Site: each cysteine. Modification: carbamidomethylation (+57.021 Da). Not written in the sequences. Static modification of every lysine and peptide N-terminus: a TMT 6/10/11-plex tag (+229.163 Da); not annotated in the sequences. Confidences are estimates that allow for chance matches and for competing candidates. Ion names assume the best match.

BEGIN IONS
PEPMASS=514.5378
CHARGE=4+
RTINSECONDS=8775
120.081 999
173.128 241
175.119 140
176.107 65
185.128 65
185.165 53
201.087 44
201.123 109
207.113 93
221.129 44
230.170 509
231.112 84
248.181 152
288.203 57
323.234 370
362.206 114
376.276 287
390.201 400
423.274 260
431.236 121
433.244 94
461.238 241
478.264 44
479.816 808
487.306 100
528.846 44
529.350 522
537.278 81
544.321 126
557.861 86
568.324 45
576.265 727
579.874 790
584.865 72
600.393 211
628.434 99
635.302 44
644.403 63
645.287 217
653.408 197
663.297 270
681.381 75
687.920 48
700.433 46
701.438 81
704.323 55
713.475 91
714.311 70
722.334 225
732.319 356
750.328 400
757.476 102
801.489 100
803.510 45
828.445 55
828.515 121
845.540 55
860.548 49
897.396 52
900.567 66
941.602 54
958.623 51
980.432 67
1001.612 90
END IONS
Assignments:
- 120.081: immonium F
- 479.816: y6^2+
- 579.874: y8^2+
- 576.265: b3
- 529.350: y7^2+
- 230.170: tag ion
- 750.328: b5
- 390.201: b1
- 323.234: y3^2+
- 732.319: b5-18
- 376.276: y1
- 663.297: b4
- 423.274: y5^2+
- 173.128: TV-28 internal
- 461.238: b2
- 722.334: a5
- 645.287: b4-18
- 653.408: y9^2+
- 828.515: y5-17
- 362.206: a1
- 201.123: TV internal
- 757.476: y4-17
- 628.434: y3-17
- 433.244: a2
- 980.432: b7-18
- 185.128: LA internal
- 644.403: y9-18^2+
- 845.540: y5
- 941.602: y6-17
- 897.396: b6
- 958.623: y6
- 687.920: y10-18^2+
- 201.087: AE internal
- 635.302: a4
Top hit: CADSSFTVLAELRK (prob. 99%)
Mods: only the fixed ones; Chemical formula: C84[13C]8H153N21[15N]2O27S; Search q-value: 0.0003; Protein's organism: Homo sapiens; Precursor neutral mass: 2054.122 Da

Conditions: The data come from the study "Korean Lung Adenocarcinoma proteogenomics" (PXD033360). The sample derives from Homo sapiens. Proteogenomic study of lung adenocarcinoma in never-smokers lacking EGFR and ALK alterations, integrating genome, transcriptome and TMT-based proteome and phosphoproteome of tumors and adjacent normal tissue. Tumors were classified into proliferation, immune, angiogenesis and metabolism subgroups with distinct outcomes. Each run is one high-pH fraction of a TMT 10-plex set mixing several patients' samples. The sample: material: lung tissue; clinical group: never-smoker lung adenocarcinoma without EGFR or ALK alteration; extract: tryptic peptides, high-pH reversed-phase fraction, global proteome; fraction: 6. Proteins were cut into peptides with trypsin. The peptide ions were fragmented by HCD; the mass spectrometer was Q Exactive.